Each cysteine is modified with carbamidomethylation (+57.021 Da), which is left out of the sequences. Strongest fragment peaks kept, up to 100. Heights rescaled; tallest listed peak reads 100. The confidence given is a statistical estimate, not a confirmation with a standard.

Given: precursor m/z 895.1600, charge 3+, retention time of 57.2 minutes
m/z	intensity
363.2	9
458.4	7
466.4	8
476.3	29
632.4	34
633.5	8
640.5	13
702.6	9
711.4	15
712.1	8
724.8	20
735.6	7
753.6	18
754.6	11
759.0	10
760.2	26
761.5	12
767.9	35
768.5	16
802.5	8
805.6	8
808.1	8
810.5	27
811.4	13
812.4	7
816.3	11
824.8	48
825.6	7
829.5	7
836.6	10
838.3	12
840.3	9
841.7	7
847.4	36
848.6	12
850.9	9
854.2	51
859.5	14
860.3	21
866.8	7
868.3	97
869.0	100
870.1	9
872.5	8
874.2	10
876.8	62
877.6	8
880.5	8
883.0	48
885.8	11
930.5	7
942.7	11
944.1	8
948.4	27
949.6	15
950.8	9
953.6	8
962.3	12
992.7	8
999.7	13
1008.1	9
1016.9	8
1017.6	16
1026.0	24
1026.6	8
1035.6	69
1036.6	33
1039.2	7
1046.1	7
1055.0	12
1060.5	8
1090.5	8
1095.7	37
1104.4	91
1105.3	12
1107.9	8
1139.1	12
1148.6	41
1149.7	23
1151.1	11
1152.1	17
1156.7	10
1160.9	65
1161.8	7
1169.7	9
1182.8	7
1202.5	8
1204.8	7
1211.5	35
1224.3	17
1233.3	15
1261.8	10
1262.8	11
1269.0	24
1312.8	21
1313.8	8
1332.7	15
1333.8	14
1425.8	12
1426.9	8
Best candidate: SNEVPRVLN(deam)GLGIAIISTSQGVLTDK as its M+1 isotope [90%]
Modified residues: deamidation on N9
Backbone bonds with an ion: 11 of 25
Residues the ladder does not order: S1-I13, G21-V22, D25-K26
Fragment assignments: 363.2 -> y3 | 476.3 -> y4 | 632.4 -> y6 | 847.4 -> y8 | 948.4 -> y9 | 1035.6 -> y10 | 1148.6 -> y11 | 1261.8 -> y12 | 1332.7 -> y13 | 711.4 -> b14++ | 767.9 -> b15++ | 824.8 -> b16++ | 868.3 -> b17++ | 962.3 -> b19++ | 1026.0 -> b20++ | 1104.4 -> b22++ | 1160.9 -> b23++ | 1211.5 -> b24++ | 458.4 -> y4-H2O | 829.5 -> y8-H2O | 930.5 -> y9-H2O | 759.0 -> b15-H2O++ | 633.5 -> y6 iso1 | 848.6 -> y8 iso1 | 1036.6 -> y10 iso1 | 1149.7 -> y11 iso1 | 1333.8 -> y13 iso1

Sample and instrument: The material is from Bacillus subtilis subsp. subtilis str. 168. Experimental condition: strain: 168 trp+; material: cells (intracellular proteins); extract: Lys-C digest; method: LTQ Orbitrap Elite, CID. Fragmented using CID. Fragment masses are of low resolution, good to about 0.5 m/z.